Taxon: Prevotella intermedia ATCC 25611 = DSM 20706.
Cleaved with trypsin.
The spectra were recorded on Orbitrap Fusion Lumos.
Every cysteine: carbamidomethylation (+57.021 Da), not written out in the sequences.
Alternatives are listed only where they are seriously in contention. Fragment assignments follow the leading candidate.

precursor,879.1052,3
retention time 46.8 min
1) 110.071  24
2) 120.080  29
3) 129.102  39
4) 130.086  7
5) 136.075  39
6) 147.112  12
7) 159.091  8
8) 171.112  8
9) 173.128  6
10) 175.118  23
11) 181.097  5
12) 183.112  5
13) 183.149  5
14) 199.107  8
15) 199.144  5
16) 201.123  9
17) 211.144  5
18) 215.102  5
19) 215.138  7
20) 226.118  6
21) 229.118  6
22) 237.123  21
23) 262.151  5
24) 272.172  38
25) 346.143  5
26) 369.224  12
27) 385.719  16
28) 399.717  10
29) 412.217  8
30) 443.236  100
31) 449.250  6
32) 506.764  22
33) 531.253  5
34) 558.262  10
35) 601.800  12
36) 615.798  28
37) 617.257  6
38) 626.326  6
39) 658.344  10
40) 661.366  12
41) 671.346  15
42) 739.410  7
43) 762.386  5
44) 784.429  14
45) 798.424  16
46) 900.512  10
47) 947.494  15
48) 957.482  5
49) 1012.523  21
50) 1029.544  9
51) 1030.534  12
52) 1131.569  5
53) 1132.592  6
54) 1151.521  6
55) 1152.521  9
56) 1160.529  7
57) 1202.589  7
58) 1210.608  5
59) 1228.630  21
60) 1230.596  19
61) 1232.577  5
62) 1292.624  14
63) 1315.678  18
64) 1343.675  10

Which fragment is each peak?
y1: 175.118
y4: 443.236
y5: 558.262
y6: 671.346
y7: 784.429
y8: 947.494
y11: 1292.624
b2: 229.118
b5: 661.366
b6: 798.424
b6(2+): 399.717
b7(2+): 449.250
b8: 1012.523
b8(2+): 506.764
b9: 1230.596
b9(2+): 615.798
b10: 1343.675
b19(2+): 1202.589
y9-CH4SO: 1030.534
y11-CH4SO: 1228.630
b12-H2O(2+): 762.386
a2: 201.123
a10: 1315.678
internal-PT-CO: 171.112
internal-PT-H2O: 181.097
internal-IP-CO: 183.149
internal-PT: 199.107
internal-IP: 211.144
internal-VD: 215.102
internal-PTM(ox): 346.143
imm H: 110.071
imm Y: 136.075
imm W: 159.091

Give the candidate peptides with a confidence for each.
IDRLYHVDW(diox)IPTM(ox)YLIDPNGR
P(correct): 0.85
Runners-up: n/a

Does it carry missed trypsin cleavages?
1; cleavage was missed after R3.

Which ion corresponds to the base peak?
That peak, m/z 443.236, is y4: the last 4 residues (PNGR), charge 1+.

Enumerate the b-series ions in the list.
b2, b5, b6, b7, b8, b9, b10 and b19.

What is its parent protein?
Cytochrome C biogenesis protein (CTM58_09490, A0A2M8TWF1), residues 133 to 153 (not unique: other genes encoding it, 8).